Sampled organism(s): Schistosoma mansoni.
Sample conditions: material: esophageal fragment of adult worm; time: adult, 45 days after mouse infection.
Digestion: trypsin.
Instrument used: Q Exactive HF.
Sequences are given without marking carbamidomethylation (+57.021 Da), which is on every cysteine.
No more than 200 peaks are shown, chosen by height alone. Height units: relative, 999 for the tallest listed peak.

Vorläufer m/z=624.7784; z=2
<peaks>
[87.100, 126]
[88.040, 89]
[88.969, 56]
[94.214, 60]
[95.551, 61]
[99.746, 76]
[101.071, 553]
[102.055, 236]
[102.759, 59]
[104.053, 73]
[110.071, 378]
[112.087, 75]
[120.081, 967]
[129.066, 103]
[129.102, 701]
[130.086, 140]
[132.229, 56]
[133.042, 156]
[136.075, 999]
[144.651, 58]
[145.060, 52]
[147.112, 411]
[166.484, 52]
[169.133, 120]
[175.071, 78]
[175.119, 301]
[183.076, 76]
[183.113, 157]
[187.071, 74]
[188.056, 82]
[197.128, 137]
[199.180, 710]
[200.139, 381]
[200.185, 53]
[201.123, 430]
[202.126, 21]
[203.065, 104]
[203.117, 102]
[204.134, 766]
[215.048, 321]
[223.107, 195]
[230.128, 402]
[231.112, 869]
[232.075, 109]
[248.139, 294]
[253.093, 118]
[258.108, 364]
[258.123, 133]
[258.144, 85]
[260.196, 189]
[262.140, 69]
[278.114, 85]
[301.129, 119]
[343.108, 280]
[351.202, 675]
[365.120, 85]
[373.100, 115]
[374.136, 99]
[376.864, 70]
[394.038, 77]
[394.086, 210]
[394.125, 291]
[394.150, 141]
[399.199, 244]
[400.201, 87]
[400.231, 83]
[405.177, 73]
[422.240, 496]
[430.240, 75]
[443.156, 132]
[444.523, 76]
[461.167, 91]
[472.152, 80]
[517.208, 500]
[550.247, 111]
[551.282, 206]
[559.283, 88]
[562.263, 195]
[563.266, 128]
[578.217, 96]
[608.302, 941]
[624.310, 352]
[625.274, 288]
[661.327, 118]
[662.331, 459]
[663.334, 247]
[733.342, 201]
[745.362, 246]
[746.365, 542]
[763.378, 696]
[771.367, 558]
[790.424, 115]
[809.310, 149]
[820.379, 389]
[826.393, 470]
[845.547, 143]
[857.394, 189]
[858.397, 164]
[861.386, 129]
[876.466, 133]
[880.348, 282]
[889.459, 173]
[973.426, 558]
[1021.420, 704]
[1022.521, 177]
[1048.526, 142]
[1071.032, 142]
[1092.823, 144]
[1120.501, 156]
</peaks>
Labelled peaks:
  147.11 y1 +K
  204.13 y2 +G
  351.20 y3 +F
  422.24 y4 +A
  551.28 y5 +E
  608.30 y6 +G
  771.37 y7 +Y
  973.43 y9 +DS
  1120.50 y10 +F
  129.10 y1-H2O
  130.09 y1-NH3
  258.12 b2-H2O
  374.14 b3-NH3
  461.17 b4-NH3
  809.31 b7-H2O
  880.35 b8-H2O
  101.07 a1
  248.14 a2
  258.11 GEA internal
  405.18 GEAF internal
  88.04 imm D
  102.06 imm E
  120.08 imm F
  136.08 imm Y
Call: QFDSYGEAFGK [0.99]
Mods: none
Elemental formula: C57H77N13O19
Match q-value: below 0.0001
From protein: ATP-dependent RNA helicase (A0A3Q0KRM8)
Measured neutral mass: 1247.542 Da
Residues the ladder does not order: D3-S4